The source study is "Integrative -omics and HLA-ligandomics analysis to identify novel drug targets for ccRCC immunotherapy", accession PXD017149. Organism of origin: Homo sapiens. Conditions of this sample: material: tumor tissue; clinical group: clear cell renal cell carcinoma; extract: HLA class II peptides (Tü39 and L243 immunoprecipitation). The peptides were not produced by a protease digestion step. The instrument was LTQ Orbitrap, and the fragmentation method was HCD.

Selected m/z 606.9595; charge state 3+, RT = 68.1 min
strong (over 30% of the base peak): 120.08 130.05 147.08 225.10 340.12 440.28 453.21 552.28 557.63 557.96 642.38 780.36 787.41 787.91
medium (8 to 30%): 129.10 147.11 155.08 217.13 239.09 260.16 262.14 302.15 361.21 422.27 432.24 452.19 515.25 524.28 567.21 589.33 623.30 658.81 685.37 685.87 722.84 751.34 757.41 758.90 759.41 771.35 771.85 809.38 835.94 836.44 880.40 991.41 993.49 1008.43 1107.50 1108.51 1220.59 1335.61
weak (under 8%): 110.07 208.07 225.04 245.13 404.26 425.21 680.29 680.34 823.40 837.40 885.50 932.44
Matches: {"SHDLVQEAIDHAQDLQ": 0.99}
PTMs: none
Chemical formula: C76H119N23O29
Mass error: +1.2 ppm
Explained intensity: 42%
Source protein: Laminin subunit alpha-4 (LAMA4, Q16363)
Location: 583-598
Taxon: Homo sapiens
Peak identities: 147.08 y1 | 260.16 y2 | 225.10 b2 | 340.12 b3 | 453.21 b4 | 552.28 b5 | 680.34 b6 | 809.38 b7 | 993.49 b9 | 1108.51 b10 | 623.30 b11^2 | 658.81 b12^2 | 722.84 b13^2 | 780.36 b14^2 | 130.05 y1-NH3 | 771.35 b14-H2O^2 | 771.85 b14-NH3^2 | 425.21 a4 | 524.28 a5 | 452.19 DHAQ internal | 110.07 Imm-H
Further peaks fit a co-eluting peptide: FPGFLENQKDPLAVDK (3+), giving 147.11 y1 | 245.13 b2 | 262.14 y2 | 302.15 b3 | 361.21 y3 | 432.24 y4 | 642.38 y6 | 757.41 y7 | 885.50 y8